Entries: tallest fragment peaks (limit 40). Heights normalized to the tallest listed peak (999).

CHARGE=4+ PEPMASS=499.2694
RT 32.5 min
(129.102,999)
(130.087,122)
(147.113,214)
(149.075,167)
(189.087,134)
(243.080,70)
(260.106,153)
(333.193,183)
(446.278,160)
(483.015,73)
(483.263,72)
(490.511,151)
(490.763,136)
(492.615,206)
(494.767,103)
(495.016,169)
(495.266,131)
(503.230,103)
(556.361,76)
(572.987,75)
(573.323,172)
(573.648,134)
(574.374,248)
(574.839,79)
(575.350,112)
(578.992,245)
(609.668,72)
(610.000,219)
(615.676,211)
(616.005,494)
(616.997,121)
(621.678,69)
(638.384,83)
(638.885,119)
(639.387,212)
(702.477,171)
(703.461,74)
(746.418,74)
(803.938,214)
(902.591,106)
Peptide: MQKDSEKNMSIKKLWK
Match probability: 99%
Formula: C87H148N24O25S2
Precursor error: -0.2 ppm
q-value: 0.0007
From protein: 26S proteasome regulatory subunit 8 (PSMC5, P62195)
Taxon: Homo sapiens
Measured neutral mass: 1993.048 Da
Fragment ions:
y1-H2O 129.102
y4 574.374
y14 3+ 578.992
y1 147.113
y13 2+ 803.938
y2 333.193
precursor-NH3 4+ 495.016
y3 446.278
b2 260.106
precursor-NH3 4+ isotope 495.266
y1-NH3 130.087
y10 2+ isotope 638.885
y7 902.591
b4 503.230
precursor-H2O 4+ 494.767
y10 2+ 638.384
y4-H2O 556.361
y12 2+ 746.418
b2-NH3 243.080
y15 3+ 621.678

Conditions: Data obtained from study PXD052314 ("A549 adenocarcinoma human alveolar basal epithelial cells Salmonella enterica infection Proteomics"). The study's record names Escherichia coli and Homo sapiens. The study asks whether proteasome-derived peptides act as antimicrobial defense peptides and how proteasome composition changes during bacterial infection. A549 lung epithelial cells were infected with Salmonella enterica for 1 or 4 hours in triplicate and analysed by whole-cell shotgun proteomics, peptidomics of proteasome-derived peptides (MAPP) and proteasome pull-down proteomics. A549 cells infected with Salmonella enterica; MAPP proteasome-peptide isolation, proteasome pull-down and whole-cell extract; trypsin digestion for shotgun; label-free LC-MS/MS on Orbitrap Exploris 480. Sample conditions: strain: A549; material: cells. The peptides were not produced by a protease digestion step. The spectra come from Orbitrap Exploris 480, and fragmentation was by HCD.